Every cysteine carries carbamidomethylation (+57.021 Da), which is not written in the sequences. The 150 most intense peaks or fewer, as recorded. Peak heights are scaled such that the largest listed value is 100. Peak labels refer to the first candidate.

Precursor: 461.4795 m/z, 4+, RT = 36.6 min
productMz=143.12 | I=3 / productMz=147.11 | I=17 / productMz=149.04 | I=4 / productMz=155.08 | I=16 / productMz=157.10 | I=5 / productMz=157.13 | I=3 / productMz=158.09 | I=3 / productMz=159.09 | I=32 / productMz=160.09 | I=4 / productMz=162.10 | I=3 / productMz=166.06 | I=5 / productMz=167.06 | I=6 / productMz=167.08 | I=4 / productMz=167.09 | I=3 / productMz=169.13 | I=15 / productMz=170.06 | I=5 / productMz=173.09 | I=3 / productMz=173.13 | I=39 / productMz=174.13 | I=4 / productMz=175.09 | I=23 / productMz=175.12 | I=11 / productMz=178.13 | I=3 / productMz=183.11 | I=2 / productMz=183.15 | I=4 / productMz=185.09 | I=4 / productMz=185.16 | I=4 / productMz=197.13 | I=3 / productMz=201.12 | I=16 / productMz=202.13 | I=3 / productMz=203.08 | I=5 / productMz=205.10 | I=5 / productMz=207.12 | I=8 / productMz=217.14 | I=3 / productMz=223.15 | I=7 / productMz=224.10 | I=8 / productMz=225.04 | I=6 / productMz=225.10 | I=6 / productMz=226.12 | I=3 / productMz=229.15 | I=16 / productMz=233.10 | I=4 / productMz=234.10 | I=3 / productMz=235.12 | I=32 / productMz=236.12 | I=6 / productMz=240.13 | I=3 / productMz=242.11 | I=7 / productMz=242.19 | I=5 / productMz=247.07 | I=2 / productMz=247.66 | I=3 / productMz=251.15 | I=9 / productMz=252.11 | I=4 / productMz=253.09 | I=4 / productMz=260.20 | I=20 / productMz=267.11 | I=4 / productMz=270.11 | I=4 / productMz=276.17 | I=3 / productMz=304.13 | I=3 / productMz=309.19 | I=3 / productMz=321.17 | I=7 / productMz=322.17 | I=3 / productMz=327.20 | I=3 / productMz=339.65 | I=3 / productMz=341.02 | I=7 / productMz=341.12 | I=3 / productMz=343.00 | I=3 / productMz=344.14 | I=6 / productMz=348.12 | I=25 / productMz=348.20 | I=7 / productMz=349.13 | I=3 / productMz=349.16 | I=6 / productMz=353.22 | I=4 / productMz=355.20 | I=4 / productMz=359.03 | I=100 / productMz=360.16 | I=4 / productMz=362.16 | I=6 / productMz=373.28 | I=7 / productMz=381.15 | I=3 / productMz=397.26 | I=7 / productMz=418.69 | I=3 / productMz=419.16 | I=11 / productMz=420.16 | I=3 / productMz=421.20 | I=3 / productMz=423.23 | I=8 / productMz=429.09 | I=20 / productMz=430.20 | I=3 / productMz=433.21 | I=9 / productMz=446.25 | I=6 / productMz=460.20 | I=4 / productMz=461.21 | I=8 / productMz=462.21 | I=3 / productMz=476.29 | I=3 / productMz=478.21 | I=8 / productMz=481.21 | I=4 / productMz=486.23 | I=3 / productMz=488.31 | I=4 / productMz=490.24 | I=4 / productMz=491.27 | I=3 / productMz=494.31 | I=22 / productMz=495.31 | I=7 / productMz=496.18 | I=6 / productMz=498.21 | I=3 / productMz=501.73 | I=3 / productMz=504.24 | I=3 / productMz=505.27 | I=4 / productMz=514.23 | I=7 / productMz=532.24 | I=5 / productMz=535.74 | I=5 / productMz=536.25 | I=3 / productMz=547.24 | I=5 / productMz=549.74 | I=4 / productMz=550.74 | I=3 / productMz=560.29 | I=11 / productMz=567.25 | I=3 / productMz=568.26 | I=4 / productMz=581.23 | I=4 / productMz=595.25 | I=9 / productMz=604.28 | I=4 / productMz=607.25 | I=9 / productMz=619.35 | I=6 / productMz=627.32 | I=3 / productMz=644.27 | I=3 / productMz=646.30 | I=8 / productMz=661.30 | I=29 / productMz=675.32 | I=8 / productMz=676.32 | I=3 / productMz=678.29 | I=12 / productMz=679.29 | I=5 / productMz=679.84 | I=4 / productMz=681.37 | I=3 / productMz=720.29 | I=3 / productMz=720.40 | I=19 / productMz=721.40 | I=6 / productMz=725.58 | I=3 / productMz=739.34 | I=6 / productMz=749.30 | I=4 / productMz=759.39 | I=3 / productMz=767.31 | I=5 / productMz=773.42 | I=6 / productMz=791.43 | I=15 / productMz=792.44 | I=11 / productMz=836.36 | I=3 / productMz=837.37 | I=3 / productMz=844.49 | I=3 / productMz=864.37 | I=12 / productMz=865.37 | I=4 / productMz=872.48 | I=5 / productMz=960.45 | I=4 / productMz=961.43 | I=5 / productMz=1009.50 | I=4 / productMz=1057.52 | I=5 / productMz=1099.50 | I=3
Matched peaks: y1 147.11 | b2 155.08 | Imm-W 159.09 | Imm-W isotope 160.09 | b3-H2O 224.10 | b3 242.11 | y2-H2O 242.19 | y4++ 247.66 | y6+++ 251.15 | y2 260.20 | a4 327.20 | b4 355.20 | y3 397.26 | b5 486.23 | y4 494.31 | y4 isotope 495.31 | y8++ 505.27 | y8 1009.50
Ranked matches: {"GPSLMPGGHEEAWPHIK": "99%"}
Monoisotopic mass: 1841.8883 Da
Matched intensity: 16%
Bonds covered: 10 of 16
Taxon: Madurella mycetomatis
Observed mass: 1841.889 Da
Order not fixed by the main ion series: G1-P2, P6-H9, A12-W13

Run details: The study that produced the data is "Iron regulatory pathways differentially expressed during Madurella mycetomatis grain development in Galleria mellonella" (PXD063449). The sample analysed here came from Madurella mycetomatis. Mycelia grown 7 days in iron-deplete medium, ground in liquid nitrogen, SDS lysis, FASP tryptic digest; 250 ng peptides on Dionex RSLCnano with Q Exactive, 2 h 13 min gradient, Top15 DDA; Proteome Discoverer search. Sample conditions: strain: MM55; material: mycelia; treatment: iron limitation; time: 7 days; medium: iron-deplete yeast nitrogen base with glucose and glutamine, pH 6.5; extract: SDS lysate, FASP tryptic digest. Protease for the digest: trypsin. Precursors were fragmented using HCD; instrument: Q Exactive.